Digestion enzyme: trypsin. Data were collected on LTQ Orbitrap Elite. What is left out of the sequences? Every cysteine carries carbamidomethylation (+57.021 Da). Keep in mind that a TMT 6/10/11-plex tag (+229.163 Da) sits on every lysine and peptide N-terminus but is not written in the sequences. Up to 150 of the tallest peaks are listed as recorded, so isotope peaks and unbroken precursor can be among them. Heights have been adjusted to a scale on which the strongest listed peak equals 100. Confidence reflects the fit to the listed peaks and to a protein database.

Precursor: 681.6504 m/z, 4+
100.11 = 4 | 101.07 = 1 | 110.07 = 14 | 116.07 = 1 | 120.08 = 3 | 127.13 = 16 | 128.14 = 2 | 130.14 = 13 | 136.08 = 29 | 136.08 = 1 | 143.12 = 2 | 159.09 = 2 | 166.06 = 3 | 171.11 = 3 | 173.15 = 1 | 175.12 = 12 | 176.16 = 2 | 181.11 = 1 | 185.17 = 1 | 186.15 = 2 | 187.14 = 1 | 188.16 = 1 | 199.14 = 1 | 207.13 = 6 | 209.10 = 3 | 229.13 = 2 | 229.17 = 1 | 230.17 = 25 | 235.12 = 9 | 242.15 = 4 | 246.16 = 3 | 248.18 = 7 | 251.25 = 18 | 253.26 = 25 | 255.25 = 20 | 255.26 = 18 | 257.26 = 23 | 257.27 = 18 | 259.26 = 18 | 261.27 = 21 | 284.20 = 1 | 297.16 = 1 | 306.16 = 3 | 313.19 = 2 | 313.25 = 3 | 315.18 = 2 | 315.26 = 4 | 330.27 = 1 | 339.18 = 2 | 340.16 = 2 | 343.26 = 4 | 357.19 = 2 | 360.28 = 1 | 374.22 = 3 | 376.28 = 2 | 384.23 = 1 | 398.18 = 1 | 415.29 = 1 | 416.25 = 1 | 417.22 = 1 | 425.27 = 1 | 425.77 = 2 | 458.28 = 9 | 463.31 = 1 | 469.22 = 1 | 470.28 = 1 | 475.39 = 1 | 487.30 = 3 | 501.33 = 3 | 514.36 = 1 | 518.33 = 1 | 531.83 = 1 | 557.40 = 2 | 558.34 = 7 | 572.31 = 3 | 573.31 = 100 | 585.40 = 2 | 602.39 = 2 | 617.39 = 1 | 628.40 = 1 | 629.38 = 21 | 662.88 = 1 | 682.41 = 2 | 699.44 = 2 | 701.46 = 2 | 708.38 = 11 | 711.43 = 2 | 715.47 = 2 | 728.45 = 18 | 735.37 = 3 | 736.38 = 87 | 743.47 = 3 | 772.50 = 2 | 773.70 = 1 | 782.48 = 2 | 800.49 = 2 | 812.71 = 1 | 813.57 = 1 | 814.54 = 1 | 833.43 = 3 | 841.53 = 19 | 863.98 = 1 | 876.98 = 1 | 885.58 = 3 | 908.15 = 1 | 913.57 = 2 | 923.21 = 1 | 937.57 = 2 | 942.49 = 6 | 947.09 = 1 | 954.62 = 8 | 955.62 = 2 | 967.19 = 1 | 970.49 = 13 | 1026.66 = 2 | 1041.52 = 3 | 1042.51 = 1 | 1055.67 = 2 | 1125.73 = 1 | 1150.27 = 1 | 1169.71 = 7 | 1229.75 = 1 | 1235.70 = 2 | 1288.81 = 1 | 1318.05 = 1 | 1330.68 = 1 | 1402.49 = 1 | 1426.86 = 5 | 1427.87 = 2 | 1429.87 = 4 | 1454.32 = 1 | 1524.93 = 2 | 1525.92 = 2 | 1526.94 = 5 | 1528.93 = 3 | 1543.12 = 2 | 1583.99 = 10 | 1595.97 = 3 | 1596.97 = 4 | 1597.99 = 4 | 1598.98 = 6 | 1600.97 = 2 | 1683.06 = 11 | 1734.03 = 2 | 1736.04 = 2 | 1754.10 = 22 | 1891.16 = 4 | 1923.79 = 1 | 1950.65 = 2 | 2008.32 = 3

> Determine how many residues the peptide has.
The peptide is 21 residues long.

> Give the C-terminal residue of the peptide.
R, that is, arginine.

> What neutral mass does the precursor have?
2722.572 Da. Working: subtract the proton mass 1.00728 from the m/z, then multiply by 4.

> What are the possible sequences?
IDDYPHAVGKNTLLVAALQAR
Reliability: near certain

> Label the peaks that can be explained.
101.07 Imm-Q, 110.07 Imm-H, 127.13 reporter ion, 128.14 reporter ion, 130.14 reporter ion, 136.08 Imm-Y, 143.12 internal AV-CO, 171.11 internal AV, 175.12 y(1), 181.11 internal HA-CO, 207.13 internal PH-CO, 209.10 internal HA, 229.13 y(2)-NH3, 230.17 cleaved tag, 235.12 internal PH, 242.15 internal LQ, 246.16 y(2), 284.20 internal LVA, 306.16 internal PHA, 313.19 internal ALQ, 315.26 a(1), 343.26 b(1), 357.19 y(3)-NH3, 374.22 y(3), 384.23 internal AALQ, 398.18 internal YPH, 415.29 internal GK, 458.28 b(2), 469.22 internal YPHA, 470.28 y(4)-NH3, 487.30 y(4), 514.36 internal VGK, 558.34 y(5), 573.31 b(3), 585.40 internal AVGK, 628.40 internal VGKN, 629.38 y(6), 708.38 a(4), 728.45 y(7), 736.38 b(4), 833.43 b(5), 841.53 y(8), 876.98 b(12)-NH3^2, 942.49 a(6), 954.62 y(9), 955.62 y(9)+i, 970.49 b(6), 1041.52 b(7), 1055.67 y(10), 1169.71 y(11), 1583.99 y(13), 1683.06 y(14), 1754.10 y(15), 1891.16 y(16)

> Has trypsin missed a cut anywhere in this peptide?
1 missed: after K10.